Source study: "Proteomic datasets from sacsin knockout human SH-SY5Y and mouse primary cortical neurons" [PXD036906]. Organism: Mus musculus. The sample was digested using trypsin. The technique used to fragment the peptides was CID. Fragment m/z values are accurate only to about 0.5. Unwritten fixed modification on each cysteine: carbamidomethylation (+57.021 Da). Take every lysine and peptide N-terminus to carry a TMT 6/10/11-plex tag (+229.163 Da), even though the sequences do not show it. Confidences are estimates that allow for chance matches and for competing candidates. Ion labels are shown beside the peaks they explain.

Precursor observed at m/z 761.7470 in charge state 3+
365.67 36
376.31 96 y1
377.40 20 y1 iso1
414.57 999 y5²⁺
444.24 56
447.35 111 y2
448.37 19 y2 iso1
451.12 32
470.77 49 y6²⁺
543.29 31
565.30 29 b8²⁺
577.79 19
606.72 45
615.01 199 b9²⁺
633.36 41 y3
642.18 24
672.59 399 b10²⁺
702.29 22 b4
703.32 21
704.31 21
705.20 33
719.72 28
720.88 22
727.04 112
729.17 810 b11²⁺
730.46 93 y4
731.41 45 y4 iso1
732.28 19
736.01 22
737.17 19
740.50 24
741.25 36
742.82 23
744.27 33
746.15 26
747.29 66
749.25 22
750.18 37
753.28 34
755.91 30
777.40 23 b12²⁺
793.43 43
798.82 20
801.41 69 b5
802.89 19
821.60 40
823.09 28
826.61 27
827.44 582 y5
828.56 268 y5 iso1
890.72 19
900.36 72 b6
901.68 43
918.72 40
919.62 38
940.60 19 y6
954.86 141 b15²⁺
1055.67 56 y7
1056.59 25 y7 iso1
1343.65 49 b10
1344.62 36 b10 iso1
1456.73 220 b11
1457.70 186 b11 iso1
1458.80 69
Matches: {"EDEVVVNDVDLPPWAK": "confident, 99%"}
PTMs: only the fixed ones
Calculated monoisotopic mass: 2282.2200 Da
Error: -0.4 ppm
Intensity explained: 79%
Bonds covered: 11 of 15
From protein: Neurobeachin (Nbea, Q9EPN1)
Position in protein: 2447-2462
Species: Mus musculus
Order not fixed by the main ion series: E1-V4, N7-D8